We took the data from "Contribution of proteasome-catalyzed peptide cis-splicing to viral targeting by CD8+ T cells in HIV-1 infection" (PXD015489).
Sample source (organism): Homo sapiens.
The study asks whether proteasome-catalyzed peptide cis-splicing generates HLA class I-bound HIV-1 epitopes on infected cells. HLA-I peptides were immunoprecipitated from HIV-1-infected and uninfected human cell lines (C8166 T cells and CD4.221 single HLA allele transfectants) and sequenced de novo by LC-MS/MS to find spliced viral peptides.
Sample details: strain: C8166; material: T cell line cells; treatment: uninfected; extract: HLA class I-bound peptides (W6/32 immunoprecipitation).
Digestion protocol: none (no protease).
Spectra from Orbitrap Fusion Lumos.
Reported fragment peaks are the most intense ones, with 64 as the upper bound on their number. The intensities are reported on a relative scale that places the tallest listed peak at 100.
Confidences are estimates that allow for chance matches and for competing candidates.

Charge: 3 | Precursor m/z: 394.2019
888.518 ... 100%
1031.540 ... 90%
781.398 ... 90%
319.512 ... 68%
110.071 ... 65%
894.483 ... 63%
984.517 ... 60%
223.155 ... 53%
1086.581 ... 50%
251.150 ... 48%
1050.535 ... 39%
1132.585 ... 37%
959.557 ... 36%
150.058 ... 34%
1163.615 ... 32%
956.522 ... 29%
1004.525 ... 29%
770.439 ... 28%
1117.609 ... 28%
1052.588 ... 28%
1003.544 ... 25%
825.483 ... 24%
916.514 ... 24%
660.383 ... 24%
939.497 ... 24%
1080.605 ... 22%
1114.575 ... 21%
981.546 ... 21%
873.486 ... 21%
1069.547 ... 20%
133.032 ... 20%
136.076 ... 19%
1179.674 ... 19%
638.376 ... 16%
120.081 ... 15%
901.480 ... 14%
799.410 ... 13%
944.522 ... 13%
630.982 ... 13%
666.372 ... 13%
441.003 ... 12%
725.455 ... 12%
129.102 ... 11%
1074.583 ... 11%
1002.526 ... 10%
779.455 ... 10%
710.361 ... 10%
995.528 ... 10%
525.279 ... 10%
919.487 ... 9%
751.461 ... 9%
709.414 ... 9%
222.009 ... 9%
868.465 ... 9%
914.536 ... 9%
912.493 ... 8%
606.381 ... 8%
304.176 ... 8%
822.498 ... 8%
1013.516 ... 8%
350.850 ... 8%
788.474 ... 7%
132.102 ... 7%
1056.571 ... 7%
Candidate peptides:
#1 HLAKRFYDM - almost certain, 98%
Modifications: none
Chemical formula: C54H81N15O13S
Precursor mass error: -1.7 ppm
Cleavages seen: 4 of 8
Precursor neutral mass: 1179.584 Da
Stretches of unproven order: H1-L2, A3-R5, F6-Y7
Marked peaks: y1 at 150.058; b2 at 251.150; b5 at 606.381; b7 at 916.514; b8 at 1031.540; b3-H2O at 304.176; a2 at 223.155; a7 at 888.518; a8 at 1003.544; immonium H at 110.071; immonium F at 120.081; immonium Y at 136.076